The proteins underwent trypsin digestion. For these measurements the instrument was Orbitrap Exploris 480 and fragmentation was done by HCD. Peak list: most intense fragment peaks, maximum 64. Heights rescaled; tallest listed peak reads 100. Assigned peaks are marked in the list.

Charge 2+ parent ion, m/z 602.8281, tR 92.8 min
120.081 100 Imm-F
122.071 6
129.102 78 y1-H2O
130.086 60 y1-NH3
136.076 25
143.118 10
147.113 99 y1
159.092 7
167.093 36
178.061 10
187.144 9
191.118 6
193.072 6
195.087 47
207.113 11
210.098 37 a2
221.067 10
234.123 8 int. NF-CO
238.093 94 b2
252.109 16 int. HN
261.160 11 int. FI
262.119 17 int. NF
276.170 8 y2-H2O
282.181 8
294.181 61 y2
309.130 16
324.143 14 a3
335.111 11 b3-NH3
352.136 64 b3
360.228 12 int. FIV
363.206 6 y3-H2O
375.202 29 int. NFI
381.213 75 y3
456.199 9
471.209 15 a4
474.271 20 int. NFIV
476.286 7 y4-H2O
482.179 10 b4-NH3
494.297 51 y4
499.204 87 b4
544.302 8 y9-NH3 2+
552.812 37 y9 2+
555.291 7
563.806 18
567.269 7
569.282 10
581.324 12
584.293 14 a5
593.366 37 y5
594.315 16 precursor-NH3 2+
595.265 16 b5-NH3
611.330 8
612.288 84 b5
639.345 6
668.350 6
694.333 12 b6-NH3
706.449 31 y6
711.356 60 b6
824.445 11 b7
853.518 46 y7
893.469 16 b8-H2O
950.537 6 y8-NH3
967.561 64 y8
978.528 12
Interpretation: [+43.0058]-GHNFIVLSFK
Posterior probability: 0.90
Lower-ranked matches: none found
Molecular formula: C57H85N15O14
Precursor error: +1.3 ppm
Intensity explained: 83%
Cleavages seen: 9 of 9
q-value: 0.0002
Stretches of unproven order: none